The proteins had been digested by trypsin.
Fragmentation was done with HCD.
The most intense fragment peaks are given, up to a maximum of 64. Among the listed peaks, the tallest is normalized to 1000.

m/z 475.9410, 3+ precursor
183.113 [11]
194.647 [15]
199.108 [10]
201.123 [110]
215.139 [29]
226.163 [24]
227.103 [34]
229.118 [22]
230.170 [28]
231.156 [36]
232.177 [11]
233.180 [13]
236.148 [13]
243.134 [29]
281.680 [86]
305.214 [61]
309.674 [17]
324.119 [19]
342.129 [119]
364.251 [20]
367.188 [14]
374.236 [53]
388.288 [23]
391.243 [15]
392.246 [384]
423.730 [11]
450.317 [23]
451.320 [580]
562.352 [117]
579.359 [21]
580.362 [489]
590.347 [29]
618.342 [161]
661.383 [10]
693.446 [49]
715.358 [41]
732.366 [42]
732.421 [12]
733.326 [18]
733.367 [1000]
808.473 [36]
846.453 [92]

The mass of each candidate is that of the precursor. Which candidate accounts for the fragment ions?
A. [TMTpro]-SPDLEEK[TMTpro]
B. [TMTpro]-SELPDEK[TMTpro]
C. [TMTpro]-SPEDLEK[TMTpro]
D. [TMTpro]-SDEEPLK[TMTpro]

(C)
Tally of matched b and y ions: 5 for A, 5 for B, 9 for C and 3 for D.

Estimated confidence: 99%
Fragment annotation:
internal PE-CO: 199.108
internal DL-CO: 201.123
internal LE-CO: 215.139
y1++: 226.163
internal PE: 227.103
internal DL: 229.118
internal LE: 243.134
y2-H2O++: 281.680
whole tag: 305.214
internal PED-H2O: 324.119
internal PED: 342.129
a1: 364.251
b1: 392.246
y1: 451.320
y2-H2O: 562.352
y2: 580.362
a3: 590.347
b3: 618.342
y3: 693.446
b4-H2O: 715.358
b4: 733.367
y4: 808.473
b5: 846.453